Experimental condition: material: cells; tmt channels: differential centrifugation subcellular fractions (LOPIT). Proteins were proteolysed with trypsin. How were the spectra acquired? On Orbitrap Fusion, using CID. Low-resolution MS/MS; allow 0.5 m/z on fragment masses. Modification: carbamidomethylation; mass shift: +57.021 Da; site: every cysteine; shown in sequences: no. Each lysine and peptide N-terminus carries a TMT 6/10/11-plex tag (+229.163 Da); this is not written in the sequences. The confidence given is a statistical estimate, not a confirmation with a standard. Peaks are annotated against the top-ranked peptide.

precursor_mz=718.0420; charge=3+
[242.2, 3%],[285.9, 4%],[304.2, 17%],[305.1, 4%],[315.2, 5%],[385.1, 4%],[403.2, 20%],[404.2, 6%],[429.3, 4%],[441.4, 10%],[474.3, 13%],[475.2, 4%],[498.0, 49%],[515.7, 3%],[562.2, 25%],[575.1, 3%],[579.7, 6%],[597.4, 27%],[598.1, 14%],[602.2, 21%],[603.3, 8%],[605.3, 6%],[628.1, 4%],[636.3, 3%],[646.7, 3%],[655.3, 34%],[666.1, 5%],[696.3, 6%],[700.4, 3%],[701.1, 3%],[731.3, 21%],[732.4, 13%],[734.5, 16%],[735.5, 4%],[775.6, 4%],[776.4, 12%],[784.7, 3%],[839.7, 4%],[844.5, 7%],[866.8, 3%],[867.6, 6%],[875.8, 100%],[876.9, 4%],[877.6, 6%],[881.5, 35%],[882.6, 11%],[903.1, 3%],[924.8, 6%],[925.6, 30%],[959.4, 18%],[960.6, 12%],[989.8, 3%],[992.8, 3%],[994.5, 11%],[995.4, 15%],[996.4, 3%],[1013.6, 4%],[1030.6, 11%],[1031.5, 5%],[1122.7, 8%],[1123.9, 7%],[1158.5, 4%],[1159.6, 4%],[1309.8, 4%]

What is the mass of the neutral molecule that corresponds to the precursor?
Taking the proton mass 1.00728 off the m/z and then multiplying by 3 gives 2151.104 Da.

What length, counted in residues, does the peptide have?
The peptide has 16 residues.

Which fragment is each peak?
m/z 304.2: y(2) +ER
m/z 403.2: y(3) +V
m/z 474.3: y(4) +A
m/z 602.2: y(5) +Q
m/z 731.3: y(6) +E
m/z 844.5: y(7) +L
m/z 959.4: y(8) +D
m/z 1030.6: y(9) +A
m/z 515.7: y(9)++
m/z 1158.5: y(10) +Q
m/z 579.7: y(10)++
m/z 636.3: y(11)++ +L
m/z 605.3: b(3) +DLF
m/z 734.5: b(4) +E
m/z 881.5: b(5) +F
m/z 994.5: b(6) +L
m/z 498.0: b(6)++
m/z 1122.7: b(7) +Q
m/z 597.4: b(8)++ +A
m/z 655.3: b(9)++ +D
m/z 776.4: b(11)++ +LE
m/z 875.8: b(13)++ +QA
m/z 404.2: y(3) M+1
m/z 475.2: y(4) M+1
m/z 603.3: y(5) M+1
m/z 735.5: b(4) M+1
m/z 882.6: b(5) M+1
m/z 960.6: y(8) M+1
m/z 1031.5: y(9) M+1
m/z 1123.9: b(7) M+1

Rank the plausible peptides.
DLFEFLQADLEQAVER (confidence 0.99)

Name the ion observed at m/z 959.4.
Ion: y(8). m/z: 959.4. Corresponds to the last 8 residues (DLEQAVER), charge 1+.

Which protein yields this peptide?
RBR-type E3 ubiquitin transferase (PAPYR_625, A0ABQ8V0M3), residues 474 to 489.

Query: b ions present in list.
b3, b4, b5, b6, b7, b8, b9, b11 and b13.